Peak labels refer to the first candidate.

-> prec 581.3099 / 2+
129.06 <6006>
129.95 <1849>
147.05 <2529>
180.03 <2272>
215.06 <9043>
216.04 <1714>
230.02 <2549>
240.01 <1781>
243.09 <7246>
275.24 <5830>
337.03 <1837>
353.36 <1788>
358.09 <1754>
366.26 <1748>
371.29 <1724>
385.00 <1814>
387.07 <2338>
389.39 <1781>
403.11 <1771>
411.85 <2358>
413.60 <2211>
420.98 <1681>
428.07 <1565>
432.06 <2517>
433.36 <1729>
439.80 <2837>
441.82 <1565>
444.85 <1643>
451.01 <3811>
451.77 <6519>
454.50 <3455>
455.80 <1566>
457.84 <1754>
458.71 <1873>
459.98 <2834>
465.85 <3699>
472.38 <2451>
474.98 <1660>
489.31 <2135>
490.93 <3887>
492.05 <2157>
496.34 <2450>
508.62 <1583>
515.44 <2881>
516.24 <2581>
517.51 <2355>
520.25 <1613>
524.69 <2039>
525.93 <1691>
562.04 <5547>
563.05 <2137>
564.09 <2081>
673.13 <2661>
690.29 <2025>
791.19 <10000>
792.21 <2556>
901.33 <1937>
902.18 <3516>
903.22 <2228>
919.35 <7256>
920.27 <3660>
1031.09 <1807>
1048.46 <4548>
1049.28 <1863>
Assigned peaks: y(1) +K at 147.05, y(2) +K at 275.24, y(4) +SE at 490.93, y(5) +A at 562.04, y(6) +Q at 690.29, y(7) +T at 791.19, y(8) +Q at 919.35, y(9) +E at 1048.46, y(9)(2+) at 524.69, b(2) +IE at 243.09, b(3) +Q at 371.29, b(4) +T at 472.38, y(1)-18 at 129.06, a(2) at 215.06, y(3)-17 or y(7)-18(2+) at 387.07, y(5) 13C at 563.05, y(7) 13C at 792.21, y(8) 13C at 920.27, y(9) 13C at 1049.28
Suggested sequence: IEQTQASEKK
Confidence: 99%
PTMs: none | Molecular formula: C48H84N14O19 | Calculated mass: 1160.6037 Da | Mass error: +1.3 ppm | Intensity explained: 45% | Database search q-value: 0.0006 | Organism: Homo sapiens | Observed mass: 1160.605 Da | Order not fixed by the main ion series: S7-E8

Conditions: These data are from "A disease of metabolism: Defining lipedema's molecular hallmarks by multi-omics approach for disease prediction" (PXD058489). The sample under study is from Homo sapiens. Recorded for this sample: run type: fraction series; material: subcutaneous adipose tissue; fraction: gel slice 1. The sample was digested using trypsin. What were the spectra measured on? Orbitrap Fusion Lumos. The fragment scans are low resolution (about ±0.5 m/z).